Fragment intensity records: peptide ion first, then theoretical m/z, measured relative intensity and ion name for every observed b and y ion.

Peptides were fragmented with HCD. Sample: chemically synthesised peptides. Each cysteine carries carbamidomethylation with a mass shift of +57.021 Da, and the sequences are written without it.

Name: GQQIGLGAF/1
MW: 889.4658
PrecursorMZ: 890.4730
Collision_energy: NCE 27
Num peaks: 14
166.086 8 y1
186.087 20 b2
237.123 3 y2
294.145 9 y3
314.146 100 b3
407.229 4 y4
427.230 35 b4
464.250 17 y5
484.251 26 b5
577.334 29 y6
597.336 44 b6
654.357 18 b7
705.393 15 y7
725.394 41 b8

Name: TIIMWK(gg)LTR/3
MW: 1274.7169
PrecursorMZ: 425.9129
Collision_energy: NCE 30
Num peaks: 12
175.119 17 y1
215.139 47 b2
276.167 30 y2
328.223 13 b3
389.251 67 y3
409.238 38 y5^2+
459.264 3 b4
474.758 20 y6^2+
531.300 5 y7^2+
631.389 50 y4
817.468 100 y5
948.508 40 y6

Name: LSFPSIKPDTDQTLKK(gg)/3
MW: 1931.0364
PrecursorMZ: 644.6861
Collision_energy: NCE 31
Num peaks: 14
201.123 18 b2
261.156 10 y1
389.251 10 y2
502.335 6 y3
580.301 6 y9^2+
603.382 7 y4
645.361 21 b6
744.407 14 y12^2+
792.933 100 y13^2+
866.467 14 y14^2+
909.983 16 y15^2+
947.516 5 y7
1159.595 32 y9
1287.690 4 y10

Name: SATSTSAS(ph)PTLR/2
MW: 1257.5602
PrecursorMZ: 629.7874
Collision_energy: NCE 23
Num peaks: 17
159.076 22 b2
175.119 14 y1
260.124 42 b3
288.203 6 y2
347.156 12 b4
448.204 10 b5
456.713 17 y8^2+
486.303 45 y4
500.229 12 y9^2+
550.753 86 y10^2+
586.271 7 y11^2+
653.302 39 y5
724.339 50 y6
811.371 100 y7
912.419 69 y8
999.451 76 y9
1100.498 27 y10

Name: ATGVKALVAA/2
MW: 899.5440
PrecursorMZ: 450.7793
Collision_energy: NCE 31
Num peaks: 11
161.092 100 y2
173.092 31 b2
260.160 3 y3
329.182 12 b4
457.277 9 b5
528.314 20 b6
572.377 7 y6
641.398 76 b7
728.466 15 y8
740.466 67 b8
811.504 17 b9

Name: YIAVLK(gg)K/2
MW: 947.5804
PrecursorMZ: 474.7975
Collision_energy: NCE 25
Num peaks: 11
147.113 1 y1
277.155 26 b2
336.724 1 y5^2+
348.192 10 b3
389.251 6 y2
393.266 1 y6^2+
447.260 2 b4
502.335 14 y3
601.403 13 y4
672.440 100 y5
785.524 7 y6